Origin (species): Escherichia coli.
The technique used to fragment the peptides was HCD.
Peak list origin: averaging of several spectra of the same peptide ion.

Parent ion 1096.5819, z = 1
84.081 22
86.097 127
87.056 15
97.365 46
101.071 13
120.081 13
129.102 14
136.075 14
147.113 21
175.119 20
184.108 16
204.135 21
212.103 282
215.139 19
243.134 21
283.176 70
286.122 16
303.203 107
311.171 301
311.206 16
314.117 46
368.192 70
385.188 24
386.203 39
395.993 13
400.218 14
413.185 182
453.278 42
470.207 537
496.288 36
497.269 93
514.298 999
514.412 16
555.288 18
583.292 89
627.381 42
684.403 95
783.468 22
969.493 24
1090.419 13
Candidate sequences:
#1 C(pyrocam)GIVGLPNVGK (confidence 99%)
Mods: cyclised carbamidomethylation on C1; Cleavages seen: 7 of 10; Order not shown by the fragments: C1-I3, P7-N8
Annotation:
mz,ion
147.113,y1 +K
204.135,y2 +G
303.203,y3 +V
514.298,y5 +PN
627.381,y6 +L
684.403,y7 +G
783.468,y8 +V
314.117,b3 +C(pyrocam)GI
413.185,b4 +V
470.207,b5 +G
583.292,b6 +L
129.102,y1-H2O
497.269,y5-NH3
286.122,a3
385.188,a4
555.288,a6
184.108,internal PN-CO
212.103,internal PN
311.171,internal PNV
368.192,internal PNVG
84.081,imm. K-NH3
86.097,imm. L/I
87.056,imm. N